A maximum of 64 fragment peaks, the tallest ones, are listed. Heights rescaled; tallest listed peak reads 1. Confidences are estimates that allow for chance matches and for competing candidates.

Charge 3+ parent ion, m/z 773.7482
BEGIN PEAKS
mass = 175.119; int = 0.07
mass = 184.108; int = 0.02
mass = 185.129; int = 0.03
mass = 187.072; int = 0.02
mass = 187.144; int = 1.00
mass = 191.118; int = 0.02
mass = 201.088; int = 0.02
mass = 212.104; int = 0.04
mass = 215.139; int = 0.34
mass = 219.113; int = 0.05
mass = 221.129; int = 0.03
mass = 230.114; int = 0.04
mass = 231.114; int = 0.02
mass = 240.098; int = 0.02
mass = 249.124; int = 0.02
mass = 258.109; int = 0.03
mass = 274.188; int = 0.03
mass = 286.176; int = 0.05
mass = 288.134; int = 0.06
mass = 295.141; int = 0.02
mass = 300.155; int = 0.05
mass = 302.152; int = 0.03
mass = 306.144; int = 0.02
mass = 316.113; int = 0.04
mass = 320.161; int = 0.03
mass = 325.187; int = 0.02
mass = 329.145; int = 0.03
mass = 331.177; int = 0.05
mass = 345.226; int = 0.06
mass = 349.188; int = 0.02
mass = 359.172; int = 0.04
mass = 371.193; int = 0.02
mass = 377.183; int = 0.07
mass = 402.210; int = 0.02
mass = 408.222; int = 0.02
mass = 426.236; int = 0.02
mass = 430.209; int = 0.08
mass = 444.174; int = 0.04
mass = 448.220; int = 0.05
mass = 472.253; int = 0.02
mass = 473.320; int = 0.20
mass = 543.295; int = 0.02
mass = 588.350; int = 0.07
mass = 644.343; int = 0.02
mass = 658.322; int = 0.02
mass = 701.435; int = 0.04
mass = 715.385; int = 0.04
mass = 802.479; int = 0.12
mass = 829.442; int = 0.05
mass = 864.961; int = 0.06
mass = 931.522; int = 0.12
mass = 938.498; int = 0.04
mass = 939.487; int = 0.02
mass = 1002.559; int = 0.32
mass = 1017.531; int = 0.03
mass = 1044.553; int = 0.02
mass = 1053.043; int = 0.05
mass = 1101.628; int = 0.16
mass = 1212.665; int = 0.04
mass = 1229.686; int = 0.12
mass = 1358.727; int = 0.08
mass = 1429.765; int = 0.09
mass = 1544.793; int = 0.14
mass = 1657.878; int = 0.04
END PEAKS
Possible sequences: {"TLAGTFAIDAEQVAETIDKAVR": 0.99}
Mods: none; Calculated monoisotopic mass: 2318.2118 Da; Explained intensity: 91%; Cleavages seen: 19 of 21; Neutral mass: 2318.223 Da; Residues whose order the peaks leave open: T1-L2, G4-T5
Peak labels:
  187.144 a2
  215.139 b2
  1002.559 y9
  473.320 y4
  1101.628 y10
  1544.793 y14
  802.479 y7
  931.522 y8
  1229.686 y11
  1429.765 y13
  1358.727 y12
  175.119 y1
  377.183 int(AGTF)
  588.350 y5
  345.226 y3
  288.134 int(GTF-H2O)
  864.961 y16^2
  829.442 y15^2
  1053.043 y20^2
  286.176 b3
  300.155 int(AID)
  219.113 int(FA)
  1657.878 y15
  212.104 int(AGT-H2O)
  230.114 int(AGT)
  701.435 y6
  938.498 y17^2
  715.385 y13^2
  1212.665 y11-NH3
  444.174 int(DAEQ)
  316.113 int(DAE)
  221.129 int(TF-CO)
  329.145 int(AEQ)
  274.188 y2
  258.109 int(EQ)
  302.152 int(TFA-H2O)
  320.161 int(TFA)
  185.129 int(LA)
  1017.531 y19^2
  426.236 b5-H2O
  249.124 int(TF)
  201.088 int(AE)
  306.144 int(GTF)
  191.118 int(FA-CO)
  644.343 b7-H2O
  240.098 int(EQ-H2O)
  325.187 b4-H2O
  187.072 int(DA)
  371.193 int(AIDA)
  231.114 int(TF-H2O)

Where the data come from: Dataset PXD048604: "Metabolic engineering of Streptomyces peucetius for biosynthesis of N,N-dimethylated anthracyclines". The sample analysed here came from Streptomyces peucetius subsp. caesius. Enzymatic digestion was performed using trypsin. Mass spectrometer Q Exactive HF, fragmentation HCD.